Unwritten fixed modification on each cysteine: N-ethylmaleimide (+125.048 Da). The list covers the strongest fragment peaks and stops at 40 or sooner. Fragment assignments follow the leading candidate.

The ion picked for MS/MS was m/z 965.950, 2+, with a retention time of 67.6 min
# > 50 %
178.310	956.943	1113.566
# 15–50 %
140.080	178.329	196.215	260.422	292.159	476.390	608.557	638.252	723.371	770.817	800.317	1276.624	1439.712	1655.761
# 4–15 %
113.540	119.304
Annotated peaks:
| m/z | ion |
|---|---|
| 723.371 | y6 |
| 1113.566 | y9 |
| 1276.624 | y10 |
| 1439.712 | y11 |
| 1655.761 | y13 |
| 638.252 | b5-NH3 |
| 800.317 | b6-H2O |
| 956.943 | precursor-H2O^2 |
Likeliest peptide: QFTDYYYQVFSADRK - 90%
Elemental formula: C90H123N21O27
Calculated mass: 1929.8897 Da
Intensity explained: 58%
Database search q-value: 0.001
Protein match: Nuclear transport factor 2 (FGENESH: predicted gene_7.145, A0A061B070)
Position in protein: 10-24
Precursor neutral mass: 1929.885 Da
Order taken from the database: Q1-F2, T3-D4, Y7-V9, F10-K15

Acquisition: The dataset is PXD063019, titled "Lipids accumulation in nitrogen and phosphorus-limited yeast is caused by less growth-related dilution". Organisms in this study: Yarrowia lipolytica and Rhodotorula toruloides. The sample: strain: IFO0880; material: cells; method: label-free data-dependent acquisition, Orbitrap Fusion Lumos. Digestion enzyme: trypsin. The method of fragmentation was HCD.